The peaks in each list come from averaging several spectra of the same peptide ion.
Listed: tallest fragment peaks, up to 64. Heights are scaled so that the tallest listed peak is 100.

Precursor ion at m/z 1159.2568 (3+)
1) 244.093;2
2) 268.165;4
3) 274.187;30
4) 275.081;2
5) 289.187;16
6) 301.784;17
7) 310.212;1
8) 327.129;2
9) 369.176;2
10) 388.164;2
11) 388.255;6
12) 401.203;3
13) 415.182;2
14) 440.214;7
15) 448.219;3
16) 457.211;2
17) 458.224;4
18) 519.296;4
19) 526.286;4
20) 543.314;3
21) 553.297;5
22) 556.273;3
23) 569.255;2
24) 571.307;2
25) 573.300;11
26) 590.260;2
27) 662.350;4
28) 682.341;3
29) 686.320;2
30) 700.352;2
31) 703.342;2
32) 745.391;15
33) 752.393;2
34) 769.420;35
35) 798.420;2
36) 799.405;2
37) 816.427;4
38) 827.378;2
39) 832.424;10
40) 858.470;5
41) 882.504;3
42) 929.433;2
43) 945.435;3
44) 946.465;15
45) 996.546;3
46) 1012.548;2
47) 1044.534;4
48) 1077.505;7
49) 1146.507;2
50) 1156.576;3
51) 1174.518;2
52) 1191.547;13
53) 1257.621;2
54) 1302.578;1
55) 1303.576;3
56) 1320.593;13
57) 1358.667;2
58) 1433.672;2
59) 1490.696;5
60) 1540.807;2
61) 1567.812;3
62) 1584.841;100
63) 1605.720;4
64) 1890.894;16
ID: LAKAYGSTNPIN(+0.98)VVRATIDGLENMNSPEMVAAK (low); or LAKAYGSTN(+0.98)PINVVRATIDGLENMNSPEMVAAK (very low)
The fragments leave the site open.
Source protein: Small ribosomal subunit protein uS5 (rpsE, P0A7W1)
Organism: Escherichia coli
Fragment ions (top candidate): y3 +AAK (289.187), y4 +V (388.255), y5 +M (519.296), y7 +PE (745.391), y8 +S (832.424), y9 +N (946.465), y10 +M (1077.505), y11 +N (1191.547), y12 +E (1320.593), y13 +L (1433.672), y14 +G (1490.696), y15 +D (1605.720), y18 +ATI (1890.894), y9-NH3 (929.433), y11-NH3 (1174.518), y12-H2O (1302.578), internal ATID (401.203), internal DGLE (415.182), internal NPIN(+0.98) (440.214), internal PEMV (457.211)

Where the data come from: Sampled organism(s): Escherichia coli. Precursors were fragmented using HCD.